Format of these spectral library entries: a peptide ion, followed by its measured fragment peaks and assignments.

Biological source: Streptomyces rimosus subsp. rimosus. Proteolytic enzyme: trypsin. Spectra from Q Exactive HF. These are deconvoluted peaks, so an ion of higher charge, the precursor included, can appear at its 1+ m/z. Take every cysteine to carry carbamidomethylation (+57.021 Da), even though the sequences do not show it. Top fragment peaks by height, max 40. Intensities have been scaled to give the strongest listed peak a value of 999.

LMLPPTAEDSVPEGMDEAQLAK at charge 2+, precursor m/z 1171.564
169.134 22
175.120 31
211.145 20 internal-LP
217.137 56 a2
218.151 26 y2
245.132 80 b2
296.162 36 internal-PPT
331.236 32 y3
340.211 24 b3-18
367.198 24 internal-PPTA
496.244 55 internal-PPTAE
530.328 31 y5
590.332 31
611.265 81 internal-PPTAED
659.236 24 internal-PEGMDE
659.374 31 y6
698.293 22
769.374 38
779.358 82
797.368 199
858.329 39
910.453 27
962.459 25 y9
971.420 29
994.459 21
1016.549 22
1023.468 32
1042.455 21
1154.577 53 b11
1188.559 449 y11
1287.630 28 y12
1374.661 36 y13
1451.749 23
1489.676 31 y14
1550.802 36
1618.735 28 y15
1887.892 36 y18
1888.866 66
1966.907 69 y19-18
1984.921 999 y19
Estimated confidence: near certain